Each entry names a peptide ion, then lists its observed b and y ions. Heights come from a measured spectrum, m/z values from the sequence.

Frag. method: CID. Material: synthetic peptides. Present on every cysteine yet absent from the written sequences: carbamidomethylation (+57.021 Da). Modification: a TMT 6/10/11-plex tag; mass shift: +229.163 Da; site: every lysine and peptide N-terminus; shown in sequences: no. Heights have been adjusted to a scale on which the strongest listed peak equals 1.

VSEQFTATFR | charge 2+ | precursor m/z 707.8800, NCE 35
{322.187, 0.05} = y2
{329.239, 0.31} = b1
{416.271, 0.15} = b2
{423.235, 0.05} = y3
{494.272, 0.08} = y4
{500.248, 0.01} = y8(2+)
{543.764, 0.03} = y9(2+)
{545.313, 0.36} = b3
{595.320, 0.12} = y5
{673.372, 0.38} = b4
{742.388, 0.16} = y6
{820.440, 0.30} = b5
{870.447, 0.48} = y7
{921.488, 0.23} = b6
{992.525, 0.27} = b7
{999.489, 0.16} = y8
{1086.521, 1.00} = y9
{1093.573, 0.27} = b8
{1240.641, 0.13} = b9

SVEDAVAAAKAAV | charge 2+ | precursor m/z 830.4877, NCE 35
{317.202, 0.08} = b1
{415.768, 0.01} = y7(2+)
{416.271, 0.09} = b2
{500.821, 0.04} = y9(2+)
{545.313, 0.17} = b3
{617.418, 0.16} = y4
{660.340, 1.00} = b4
{688.456, 0.20} = y5
{700.911, 0.75} = b10(2+)
{731.377, 0.49} = b5
{736.430, 0.82} = b11(2+)
{759.493, 0.26} = y6
{771.948, 0.87} = b12(2+)
{901.483, 0.28} = b7
{929.598, 0.17} = y8
{972.520, 0.20} = b8
{1000.635, 0.76} = y9
{1043.557, 0.14} = b9
{1115.662, 0.17} = y10
{1244.705, 0.15} = y11
{1343.773, 0.08} = y12

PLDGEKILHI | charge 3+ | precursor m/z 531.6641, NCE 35
{269.161, 0.20} = y2
{382.245, 0.04} = y3
{426.797, 0.04} = y5(2+)
{440.307, 0.03} = b2
{519.829, 0.14} = y7(2+)
{549.832, 0.22} = b6(2+)
{555.334, 0.23} = b3
{606.374, 0.41} = b7(2+)
{662.916, 1.00} = b8(2+)
{731.445, 0.09} = b9(2+)
{741.398, 0.03} = b5

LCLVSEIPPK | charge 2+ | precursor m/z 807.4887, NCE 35
{343.254, 0.05} = b1
{376.276, 0.50} = y1
{473.328, 0.15} = y2
{503.285, 0.10} = b2
{570.381, 1.00} = y3
{616.369, 0.17} = b3
{683.465, 0.19} = y4
{715.437, 0.30} = b4
{899.540, 0.19} = y6
{931.512, 0.56} = b6
{998.608, 0.09} = y7
{1044.596, 0.92} = b7
{1111.692, 0.02} = y8
{1141.649, 0.02} = b8
{1271.723, 0.06} = y9

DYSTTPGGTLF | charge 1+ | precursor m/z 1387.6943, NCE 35
{508.260, 0.09} = b2
{591.314, 0.13} = y6
{595.292, 0.14} = b3
{692.361, 0.03} = y7
{696.340, 0.24} = b4
{797.388, 1.00} = b5
{894.441, 0.01} = b6
{951.462, 0.11} = b7
{1008.484, 0.15} = b8
{1043.504, 0.04} = y10
{1109.531, 0.37} = b9
{1222.615, 0.57} = b10

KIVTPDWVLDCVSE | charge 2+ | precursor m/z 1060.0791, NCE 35
{494.192, 0.01} = y4
{587.428, 0.11} = b1
{609.218, 0.01} = y5
{649.897, 0.20} = b7(2+)
{699.431, 0.48} = b8(2+)
{700.512, 0.13} = b2
{722.303, 0.03} = y6
{755.974, 0.32} = b9(2+)
{799.581, 0.23} = b3
{813.487, 1.00} = b10(2+)
{821.371, 0.02} = y7
{893.502, 0.30} = b11(2+)
{900.628, 0.35} = b4
{943.036, 0.32} = b12(2+)
{986.553, 0.18} = b13(2+)
{1007.450, 0.09} = y8
{1112.708, 0.34} = b6
{1219.530, 0.08} = y10
{1298.787, 0.11} = b7
{1320.578, 0.04} = y11
{1397.856, 0.22} = b8
{1510.940, 0.11} = b9
{1625.967, 0.07} = b10

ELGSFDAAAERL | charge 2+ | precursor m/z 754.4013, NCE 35
{288.203, 0.06} = y2
{359.213, 0.17} = b1
{472.297, 0.09} = b2
{488.283, 0.02} = y4
{518.757, 0.03} = y10(2+)
{529.318, 0.07} = b3
{559.320, 0.02} = y5
{616.350, 0.09} = b4
{630.357, 0.90} = y6
{688.854, 0.25} = b11(2+)
{745.384, 0.11} = y7
{763.419, 0.03} = b5
{878.446, 1.00} = b6
{892.452, 0.03} = y8
{949.483, 0.10} = b7
{979.484, 0.05} = y9
{1020.520, 0.14} = b8
{1036.506, 0.18} = y10
{1091.557, 0.08} = b9
{1149.590, 0.15} = y11
{1220.600, 0.10} = b10

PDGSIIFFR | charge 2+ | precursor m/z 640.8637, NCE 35
{322.187, 0.02} = y2
{442.250, 0.74} = b2
{469.256, 0.05} = y3
{499.271, 0.02} = b3
{582.340, 0.05} = y4
{586.303, 0.10} = b4
{695.424, 0.03} = y5
{699.387, 0.33} = b5
{782.456, 0.03} = y6
{812.472, 0.48} = b6
{839.477, 1.00} = y7
{954.504, 0.06} = y8
{959.540, 0.31} = b7
{1106.608, 0.17} = b8

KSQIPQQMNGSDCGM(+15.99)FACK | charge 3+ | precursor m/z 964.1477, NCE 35
{376.276, 0.11} = y1
{401.763, 0.15} = b3(2+)
{458.305, 0.19} = b4(2+)
{506.831, 0.04} = b5(2+)
{536.306, 0.22} = y2
{570.861, 0.11} = b6(2+)
{587.428, 0.11} = b1
{607.344, 0.22} = y3
{634.890, 0.33} = b7(2+)
{674.460, 0.04} = b2
{700.410, 0.22} = b8(2+)
{746.315, 0.04} = y11(2+)
{754.412, 0.26} = y4
{757.432, 0.37} = b9(2+)
{785.942, 0.19} = b10(2+)
{802.519, 0.26} = b3
{829.458, 0.19} = b11(2+)
{875.865, 0.04} = y13(2+)
{886.972, 0.56} = b12(2+)
{901.447, 0.07} = y5
{915.603, 1.00} = b4
{939.894, 0.07} = y14(2+)
{988.420, 0.30} = y15(2+)
{995.498, 0.11} = b14(2+)
{1069.016, 0.15} = b15(2+)
{1118.499, 0.26} = y7
{1140.714, 0.11} = b6
{1142.550, 0.11} = b16(2+)
{1178.068, 0.11} = b17(2+)
{1233.526, 0.11} = y8
{1258.084, 0.11} = b18(2+)
{1268.773, 0.07} = b7
{1320.558, 0.04} = y9
{1377.580, 0.11} = y10
{1399.813, 0.07} = b8
{1491.623, 0.11} = y11
{1513.856, 0.04} = b9
{1622.663, 0.04} = y12
{1975.833, 0.04} = y15

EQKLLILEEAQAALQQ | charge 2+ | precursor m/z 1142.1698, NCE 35
{530.293, 0.01} = y5
{658.352, 0.01} = y6
{713.458, 0.07} = b8(2+)
{729.389, 0.01} = y7
{777.979, 0.10} = b9(2+)
{813.498, 0.12} = b10(2+)
{844.529, 0.02} = b3
{858.432, 0.01} = y8
{877.527, 0.37} = b11(2+)
{899.038, 0.01} = y14(2+)
{913.045, 0.66} = b12(2+)
{948.564, 1.00} = b13(2+)
{957.613, 0.03} = b4
{987.474, 0.01} = y9
{1005.106, 0.47} = b14(2+)
{1069.135, 0.47} = b15(2+)
{1070.697, 0.08} = b5
{1100.558, 0.03} = y10
{1183.781, 0.15} = b6
{1296.865, 0.09} = b7
{1425.908, 0.09} = b8
{1554.951, 0.09} = b9
{1625.988, 0.09} = b10
{1754.046, 0.08} = b11
{1825.083, 0.06} = b12
{1896.121, 0.05} = b13

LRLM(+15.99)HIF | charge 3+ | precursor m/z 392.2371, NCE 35
{166.086, 0.11} = y1
{279.170, 0.07} = y2
{343.254, 0.05} = b1
{380.241, 0.01} = b4(2+)
{416.729, 0.14} = y6(2+)
{448.771, 1.00} = b5(2+)
{505.313, 0.49} = b6(2+)

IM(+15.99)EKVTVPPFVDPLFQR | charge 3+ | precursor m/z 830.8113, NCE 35
{343.254, 0.02} = b1
{488.799, 0.02} = b4(2+)
{538.333, 0.05} = b5(2+)
{559.803, 0.02} = y9(2+)
{588.857, 0.25} = b6(2+)
{608.330, 0.30} = y10(2+)
{619.332, 0.01} = b3
{638.391, 0.71} = b7(2+)
{660.383, 1.00} = y5
{686.917, 0.05} = b8(2+)
{775.410, 0.03} = y6
{858.512, 0.03} = b11(2+)
{874.478, 0.02} = y7
{916.026, 0.52} = b12(2+)
{936.551, 0.04} = y14(2+)
{1001.072, 0.01} = y15(2+)
{1021.547, 0.02} = y8
{1074.590, 0.02} = y16(2+)
{1075.659, 0.02} = b5
{1118.599, 0.06} = y9
{1158.657, 0.02} = b16(2+)
{1176.706, 0.02} = b6
{1215.652, 0.40} = y10
{1275.775, 0.22} = b7
{1314.720, 0.02} = y11
{1415.768, 0.02} = y12